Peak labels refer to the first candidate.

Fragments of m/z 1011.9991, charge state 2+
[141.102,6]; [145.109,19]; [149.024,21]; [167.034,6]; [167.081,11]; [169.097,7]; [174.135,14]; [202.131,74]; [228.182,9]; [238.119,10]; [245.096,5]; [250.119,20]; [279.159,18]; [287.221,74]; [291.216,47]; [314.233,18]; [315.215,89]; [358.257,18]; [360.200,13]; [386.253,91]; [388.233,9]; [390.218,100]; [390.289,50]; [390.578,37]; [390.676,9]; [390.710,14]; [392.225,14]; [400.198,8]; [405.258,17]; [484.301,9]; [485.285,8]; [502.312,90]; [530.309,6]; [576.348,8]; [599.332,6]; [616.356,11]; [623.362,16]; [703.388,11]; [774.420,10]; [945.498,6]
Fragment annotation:
141.102: int. AP-CO
145.109: cleaved tag
169.097: int. AP
174.135: a1
202.131: b1
245.096: int. PM[Oxidation]
287.221: a2
291.216: y1
315.215: b2
358.257: a3
386.253: b3
388.233: y2-NH3
405.258: y2
484.301: y3-H2O
485.285: y3-NH3
502.312: y3
599.332: y4-NH3
616.356: y4
623.362: b6-H3PO4
703.388: y5
774.420: y6
Match: [iTRAQ4plex]-GIAPAS[Phospho]PM[Oxidation]LGNASNPNK[iTRAQ4plex]
Posterior probability: 99%
Modified residues: an iTRAQ 4-plex tag on the N-terminus, phosphorylation on S6, oxidation on M8 and an iTRAQ 4-plex tag on K17 | Mass error: -0.6 ppm | Intensity explained: 62% | Bonds covered: 9 of 16 | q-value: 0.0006 | Organism: Homo sapiens | Stretches of unproven order: P4-N11

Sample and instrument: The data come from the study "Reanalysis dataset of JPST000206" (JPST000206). The sample is from Homo sapiens. Conditions of this sample: strain: HCT116; material: cells; extract: IMAC phosphopeptide enrichment; itraq mix: metastatic clone (116, 117) and non-metastatic parent clone (114, 115). Protease used: trypsin. Data were collected on LTQ Orbitrap Velos.